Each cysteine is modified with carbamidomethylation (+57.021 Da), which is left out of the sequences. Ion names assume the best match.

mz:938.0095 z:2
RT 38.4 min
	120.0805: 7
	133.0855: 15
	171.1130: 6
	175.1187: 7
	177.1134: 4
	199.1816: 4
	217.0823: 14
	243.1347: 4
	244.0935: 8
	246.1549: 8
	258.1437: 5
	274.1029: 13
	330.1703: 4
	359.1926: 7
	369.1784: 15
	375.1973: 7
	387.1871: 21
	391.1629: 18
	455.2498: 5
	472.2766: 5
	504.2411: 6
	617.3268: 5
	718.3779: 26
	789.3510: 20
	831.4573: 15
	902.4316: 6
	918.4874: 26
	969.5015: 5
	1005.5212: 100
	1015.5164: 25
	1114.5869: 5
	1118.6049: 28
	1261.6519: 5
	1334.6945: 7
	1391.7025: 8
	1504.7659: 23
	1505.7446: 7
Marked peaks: 171.11 is IG internal, 175.12 is y1, 217.08 is SE internal, 243.13 is b2, 246.15 is y2, 258.14 is EK internal, 274.10 is GSE internal, 375.20 is y3, 387.19 is IGSE internal, 504.24 is y4, 617.33 is y5, 718.38 is y6, 831.46 is y7, 918.49 is y8, 1005.52 is y9, 1118.60 is y10, 1334.69 is y12, 1391.70 is y13, 1504.77 is y14
Shortlist:
1. IEKIGSEISSLTLEEAR (0.99)
Calculated mass: 1873.9997 Da | Error: +2.5 ppm | Bonds covered: 14 of 16 | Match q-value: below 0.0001

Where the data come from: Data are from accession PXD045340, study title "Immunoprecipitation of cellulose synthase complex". The sample originates from Arabidopsis thaliana. Digestion: trypsin. Instrument used: Q Exactive. Fragmentation used: HCD.